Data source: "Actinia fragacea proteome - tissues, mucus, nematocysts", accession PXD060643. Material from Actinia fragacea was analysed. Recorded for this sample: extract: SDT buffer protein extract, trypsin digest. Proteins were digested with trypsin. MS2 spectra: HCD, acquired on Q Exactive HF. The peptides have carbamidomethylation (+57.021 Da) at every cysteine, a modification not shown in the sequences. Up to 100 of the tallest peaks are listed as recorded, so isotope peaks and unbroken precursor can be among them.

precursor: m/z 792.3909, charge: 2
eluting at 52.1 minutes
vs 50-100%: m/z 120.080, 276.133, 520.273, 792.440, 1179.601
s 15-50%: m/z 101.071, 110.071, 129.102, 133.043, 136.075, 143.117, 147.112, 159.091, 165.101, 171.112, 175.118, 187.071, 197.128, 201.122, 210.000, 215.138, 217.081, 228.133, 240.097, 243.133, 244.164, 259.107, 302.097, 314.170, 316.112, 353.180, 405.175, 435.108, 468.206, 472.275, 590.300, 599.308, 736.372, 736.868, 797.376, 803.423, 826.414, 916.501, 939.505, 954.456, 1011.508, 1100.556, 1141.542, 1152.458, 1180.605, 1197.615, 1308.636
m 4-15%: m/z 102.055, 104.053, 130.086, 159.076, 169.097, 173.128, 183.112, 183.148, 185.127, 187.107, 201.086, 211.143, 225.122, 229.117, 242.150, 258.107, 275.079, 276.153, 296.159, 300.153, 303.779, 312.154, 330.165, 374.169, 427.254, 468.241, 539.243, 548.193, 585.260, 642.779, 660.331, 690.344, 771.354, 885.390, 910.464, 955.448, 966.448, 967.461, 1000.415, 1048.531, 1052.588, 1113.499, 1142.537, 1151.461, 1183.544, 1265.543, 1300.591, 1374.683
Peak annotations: 147.112 is y1 | 276.153 is y2 | 520.273 is y4 | 797.376 is y6 | 910.464 is y7 | 1011.508 is y8 | 1179.601 is y10 | 590.300 is y10^2 | 276.133 is b2 | 405.175 is b3 | 129.102 is y1-H2O | 130.086 is y1-NH3 | 259.107 is b2-NH3 | 374.169 is internal-PFE | 660.331 is internal-PATINY | 101.071 is immonium Q | 102.055 is immonium E | 120.080 is immonium F | 136.075 is immonium Y | 1180.605 is y10 isotope
Best candidate: FQEPATINYPFEK
Match probability: 99%
Could also be: nothing close
Mods: none
Chemical formula: C75H106N16O22
Theoretical neutral mass: 1582.7668 Da
Matched intensity: 27%
From protein: NADH-ubiquinone oxidoreductase subunit 8-like (LOC116290328, A0A6P8HC32)
Termini: one end was not made by the enzyme
Order taken from the database: F1-Q2, P4-A5, N8-Y9, P10-F11